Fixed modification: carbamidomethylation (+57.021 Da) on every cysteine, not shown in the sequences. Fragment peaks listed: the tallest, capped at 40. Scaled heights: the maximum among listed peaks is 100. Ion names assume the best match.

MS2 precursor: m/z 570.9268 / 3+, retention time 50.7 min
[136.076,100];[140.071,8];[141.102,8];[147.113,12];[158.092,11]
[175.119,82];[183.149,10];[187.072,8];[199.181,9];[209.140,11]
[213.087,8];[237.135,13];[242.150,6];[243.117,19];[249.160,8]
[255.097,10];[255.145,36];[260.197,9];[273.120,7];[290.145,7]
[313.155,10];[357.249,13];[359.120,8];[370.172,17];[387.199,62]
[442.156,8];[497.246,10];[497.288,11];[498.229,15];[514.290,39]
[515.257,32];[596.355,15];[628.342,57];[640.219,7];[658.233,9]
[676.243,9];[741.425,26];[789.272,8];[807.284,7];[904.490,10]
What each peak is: y1 +R at 175.119 | y2 +D at 290.145 | y3 +P at 387.199 | y4 +Q at 515.257 | y5 +I at 628.342 | y6 +L at 741.425 | y7 +Y at 904.490 | b4 at 359.120 | b7 +TSE at 676.243 | b8 +M at 807.284 | y1-17 at 158.092 | y2-17 at 273.120 | y3-17 at 370.172 | y4-18 at 497.246 | y4-17 at 498.229 | b5-18 at 442.156 | b7-18 at 658.233 | b8-18 at 789.272 | int. GE at 187.072 | int. PD at 213.087 | int. IQ at 242.150 | Y immonium at 136.076
Assignment: N(+0.98)GGETSEMYLIQPDR
Match confidence: secure
Calculated monoisotopic mass: 1709.7567 Da
Share of listed intensity explained: 67%
Bond coverage: 9 of 14
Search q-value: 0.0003
Source protein: Fibrinogen beta chain (FGB, F6PH38)
Taxon: Equus caballus

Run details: organism=Equus caballus. Experimental condition: material: synovial fluid; health: osteoarthritis; extract: ProteoMiner low-abundance protein enrichment, on-bead tryptic digest. Peptides were produced with trypsin as the protease. Which instrument? Q Exactive.